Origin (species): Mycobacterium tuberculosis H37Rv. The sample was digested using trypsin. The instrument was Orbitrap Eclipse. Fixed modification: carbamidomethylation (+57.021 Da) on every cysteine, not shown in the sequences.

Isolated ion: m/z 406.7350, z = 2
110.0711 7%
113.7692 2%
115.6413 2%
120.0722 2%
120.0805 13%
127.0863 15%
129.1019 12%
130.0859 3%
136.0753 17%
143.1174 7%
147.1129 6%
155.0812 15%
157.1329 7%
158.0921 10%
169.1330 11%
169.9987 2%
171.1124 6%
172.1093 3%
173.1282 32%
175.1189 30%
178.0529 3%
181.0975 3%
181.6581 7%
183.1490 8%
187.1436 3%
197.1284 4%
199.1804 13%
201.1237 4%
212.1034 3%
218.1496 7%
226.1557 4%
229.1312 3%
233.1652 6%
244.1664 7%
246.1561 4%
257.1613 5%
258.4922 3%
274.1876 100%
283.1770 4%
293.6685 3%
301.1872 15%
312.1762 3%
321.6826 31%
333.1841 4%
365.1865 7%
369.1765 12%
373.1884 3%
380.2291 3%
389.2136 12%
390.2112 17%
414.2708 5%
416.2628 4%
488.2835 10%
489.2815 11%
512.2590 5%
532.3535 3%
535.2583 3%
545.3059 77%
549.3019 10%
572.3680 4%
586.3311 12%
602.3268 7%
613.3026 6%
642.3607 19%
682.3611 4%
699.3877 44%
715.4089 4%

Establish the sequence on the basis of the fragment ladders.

The precursor, m/z 406.7350 with charge state 2+, has neutral mass 811.455 Da.

y series read C-terminus first; origin at water plus a proton (19.018):
y1 175.1189: +156.1011 = R
y2 274.1876: +99.0687 = V
y3 389.2136: +115.0260 = D
y4 488.2835: +99.0699 = V
y5 545.3059: +57.0224 = G
y6 642.3607: +97.0548 = P
y7 699.3877: +57.0270 = G
Delta (MH+ - last y): 113.08 = L/I

Matched peptide: LGPGVDVR. Calculated mass: 811.455 Da. The masses do not tell L from I, so that choice is not read from the ladders.

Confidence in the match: 0.99
Peaks accounted for: 175.1189 = y1, 274.1876 = y2, 389.2136 = y3, 488.2835 = y4, 545.3059 = y5, 642.3607 = y6, 321.6826 = y6^2, 699.3877 = y7, 171.1124 = b2, 158.0921 = y1-NH3, 257.1613 = y2-NH3, 682.3611 = y7-NH3, 143.1174 = a2, 127.0863 = GP-CO internal, 155.0812 = GP internal, 212.1034 = GPG internal, 369.1765 = PGVD internal